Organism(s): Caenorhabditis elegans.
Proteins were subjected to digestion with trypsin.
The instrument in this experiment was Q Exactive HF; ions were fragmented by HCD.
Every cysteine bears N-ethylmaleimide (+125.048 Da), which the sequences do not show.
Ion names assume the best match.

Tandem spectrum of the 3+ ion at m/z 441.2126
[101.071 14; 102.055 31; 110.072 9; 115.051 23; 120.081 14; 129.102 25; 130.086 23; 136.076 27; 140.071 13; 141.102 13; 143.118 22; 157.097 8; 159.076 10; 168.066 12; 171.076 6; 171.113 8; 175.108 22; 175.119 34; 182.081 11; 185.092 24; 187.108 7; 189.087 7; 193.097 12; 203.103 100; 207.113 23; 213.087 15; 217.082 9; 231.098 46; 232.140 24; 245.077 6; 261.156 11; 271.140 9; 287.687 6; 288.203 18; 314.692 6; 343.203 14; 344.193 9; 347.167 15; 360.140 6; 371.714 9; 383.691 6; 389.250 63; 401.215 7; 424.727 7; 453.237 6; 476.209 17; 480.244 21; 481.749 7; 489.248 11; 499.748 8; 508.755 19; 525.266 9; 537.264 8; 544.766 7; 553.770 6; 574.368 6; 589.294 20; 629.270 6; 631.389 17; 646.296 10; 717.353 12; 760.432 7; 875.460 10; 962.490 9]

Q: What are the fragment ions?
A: [(175.119, "y1"), (288.203, "y2"), (389.250, "y3"), (631.389, "y4"), (760.432, "y5"), (875.460, "y6"), (962.490, "y7"), (481.749, "y7(2+)"), (231.098, "b2"), (360.140, "b3"), (371.714, "y5-H2O(2+)"), (537.264, "y8-H2O(2+)"), (213.087, "b2-H2O"), (203.103, "a2"), (102.055, "E immonium")]

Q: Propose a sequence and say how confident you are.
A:
- TEESDEK[+114.0429]TLR [high, 99%]

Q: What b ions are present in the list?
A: b2 and b3.

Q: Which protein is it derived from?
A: 26S proteasome regulatory subunit 8 (rpt-6, Q9XTT9), residues 22 to 31.

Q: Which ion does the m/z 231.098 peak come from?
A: The ion b2 accounts for m/z 231.098: the first 2 residues (TE), charge 1+.